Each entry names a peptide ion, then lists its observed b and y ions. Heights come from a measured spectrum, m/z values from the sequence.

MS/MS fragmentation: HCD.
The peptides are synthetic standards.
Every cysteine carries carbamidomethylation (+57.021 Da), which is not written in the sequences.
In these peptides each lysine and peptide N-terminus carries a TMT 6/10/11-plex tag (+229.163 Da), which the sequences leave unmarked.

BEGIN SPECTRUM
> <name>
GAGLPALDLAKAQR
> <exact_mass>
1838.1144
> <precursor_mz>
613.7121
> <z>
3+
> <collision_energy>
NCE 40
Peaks
175.119, 33 [y1]
287.192, 12 [b1]
303.178, 5 [y2]
358.229, 11 [b2]
366.240, 2 [y4^2+]
374.215, 10 [y3]
401.758, 5 [y5^2+]
415.250, 43 [b3]
458.301, 100 [y6^2+]
515.814, 5 [y7^2+]
528.334, 97 [b4]
572.356, 4 [y8^2+]
607.875, 1 [y9^2+]
625.387, 3 [b5]
656.401, 34 [y10^2+]
696.424, 28 [b6]
712.943, 3 [y11^2+]
731.473, 5 [y4]
733.461, 8 [b11^2+]
741.454, 7 [y12^2+]
768.979, 4 [b12^2+]
776.972, 2 [y13^2+]
802.510, 7 [y5]
809.508, 4 [b7]
833.009, 7 [b13^2+]
915.594, 9 [y6]
924.535, 23 [b8]
1030.621, 7 [y7]
1037.619, 2 [b9]
1108.656, 2 [b10]
1143.705, 3 [y8]
1214.742, 3 [y9]
1311.795, 16 [y10]
END SPECTRUM

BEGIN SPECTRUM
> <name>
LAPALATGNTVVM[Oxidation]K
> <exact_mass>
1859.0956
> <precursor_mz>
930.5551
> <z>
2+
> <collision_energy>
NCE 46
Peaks
343.254, 100 [b1]
376.276, 21 [y1]
414.291, 61 [b2]
511.344, 7 [b3]
523.311, 1 [y2]
582.381, 26 [b4]
695.465, 14 [b5]
766.502, 7 [b6]
867.550, 2 [b7]
924.572, 1 [b8]
1038.615, 2 [b9]
END SPECTRUM

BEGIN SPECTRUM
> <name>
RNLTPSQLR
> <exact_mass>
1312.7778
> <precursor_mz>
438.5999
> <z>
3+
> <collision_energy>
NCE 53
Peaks
175.119, 100 [y1]
193.639, 68 [b1^2+]
250.661, 49 [b2^2+]
288.203, 14 [y2]
300.677, 1 [y5^2+]
307.203, 13 [b3^2+]
357.727, 19 [b4^2+]
386.271, 12 [b1]
406.253, 2 [b5^2+]
416.262, 7 [y3]
449.769, 3 [b6^2+]
500.314, 7 [b2]
503.294, 22 [y4]
600.346, 20 [y5]
613.398, 3 [b3]
701.394, 1 [y6]
714.446, 2 [b4]
END SPECTRUM